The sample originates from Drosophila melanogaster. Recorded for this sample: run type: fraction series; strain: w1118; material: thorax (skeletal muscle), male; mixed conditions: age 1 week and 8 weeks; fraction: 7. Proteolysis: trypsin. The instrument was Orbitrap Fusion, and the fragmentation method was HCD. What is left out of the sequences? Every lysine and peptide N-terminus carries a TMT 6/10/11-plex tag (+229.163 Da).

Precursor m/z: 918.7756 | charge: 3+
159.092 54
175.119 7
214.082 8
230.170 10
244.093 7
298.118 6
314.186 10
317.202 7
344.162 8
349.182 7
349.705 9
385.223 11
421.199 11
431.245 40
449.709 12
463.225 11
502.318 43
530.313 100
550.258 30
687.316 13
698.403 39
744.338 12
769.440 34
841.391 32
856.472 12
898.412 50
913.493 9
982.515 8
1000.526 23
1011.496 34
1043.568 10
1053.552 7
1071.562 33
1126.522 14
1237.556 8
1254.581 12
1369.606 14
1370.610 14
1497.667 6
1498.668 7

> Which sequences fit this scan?
SNVPAASGSAWQDQDLGPGHSNSSR
Confidence: very high

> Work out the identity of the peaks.
b3 at 530.313; immonium W at 159.092; y9 at 898.412; a3 at 502.318; b2 at 431.245; b5 at 698.403; b6 at 769.440; y10 at 1011.496; b10 at 1071.562; y8 at 841.391; y5 at 550.258; b9 at 1000.526; y13 13C at 1370.610; y13 at 1369.606; y11 at 1126.522; y6 at 687.316; y9 2+ at 449.709; b7 at 856.472; y7 at 744.338; y12 at 1254.581; y8 2+ at 421.199; y4 at 463.225; tag ion at 230.170; a10 at 1043.568; b8 at 913.493; y12-NH3 at 1237.556; b9-H2O at 982.515; y6 2+ at 344.162; int(QD) at 244.093; y14 13C at 1498.668; y1 at 175.119; b1 at 317.202; y3 at 349.182; b10-H2O at 1053.552; y14 at 1497.667

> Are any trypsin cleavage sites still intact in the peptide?
Missed sites: 0.

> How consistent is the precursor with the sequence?
That is an error of +3.4 ppm, since the calculated m/z is 918.7725.

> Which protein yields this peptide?
LP02760p (Syx8, Q6NP24), residues 124 to 148.